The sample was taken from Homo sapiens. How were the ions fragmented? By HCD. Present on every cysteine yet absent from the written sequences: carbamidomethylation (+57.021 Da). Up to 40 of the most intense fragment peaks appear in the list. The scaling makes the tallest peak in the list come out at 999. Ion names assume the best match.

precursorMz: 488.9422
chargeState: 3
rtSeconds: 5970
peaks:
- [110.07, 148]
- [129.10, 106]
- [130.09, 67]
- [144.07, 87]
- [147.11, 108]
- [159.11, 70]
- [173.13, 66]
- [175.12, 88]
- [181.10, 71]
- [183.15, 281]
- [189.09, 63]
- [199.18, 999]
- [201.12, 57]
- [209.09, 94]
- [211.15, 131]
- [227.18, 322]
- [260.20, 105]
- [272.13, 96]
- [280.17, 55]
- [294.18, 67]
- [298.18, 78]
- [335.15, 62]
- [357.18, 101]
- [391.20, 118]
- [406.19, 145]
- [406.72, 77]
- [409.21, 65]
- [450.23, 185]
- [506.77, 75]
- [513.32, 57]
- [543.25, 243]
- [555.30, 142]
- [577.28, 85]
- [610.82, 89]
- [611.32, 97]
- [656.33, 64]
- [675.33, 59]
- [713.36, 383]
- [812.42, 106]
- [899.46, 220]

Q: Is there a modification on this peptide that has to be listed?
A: Modifications to report: none.

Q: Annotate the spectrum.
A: {"y1 +R": 175.12, "y2 +C": 335.15, "y3 +A": 406.19, "y4 +H": 543.25, "y4²⁺": 272.13, "y5 +I": 656.33, "y6 +G": 713.36, "y6²⁺": 357.18, "y7 +V": 812.42, "y7²⁺": 406.72, "y8 +S": 899.46, "y8²⁺": 450.23, "y9²⁺ +L": 506.77, "y10²⁺ +P": 555.30, "b2 +LI": 227.18, "y11-H2O²⁺": 610.82, "a2": 199.18, "internal-LS-CO": 173.13, "internal-PL-CO": 183.15, "internal-LS": 201.12, "internal-PL": 211.15, "internal-PLS-H2O": 280.17, "internal-PLS": 298.18, "immonium H": 110.07, "y11-H2O²⁺+i": 611.32}

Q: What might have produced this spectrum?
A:
#1 LIEPLSVGIHACR [near certain]

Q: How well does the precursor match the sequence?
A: The deviation from the calculated m/z of 488.9379 is +8.8 ppm.

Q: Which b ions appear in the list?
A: b2.

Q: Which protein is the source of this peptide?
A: Sorbitol dehydrogenase (SORD, Q00796), residues 154 to 166.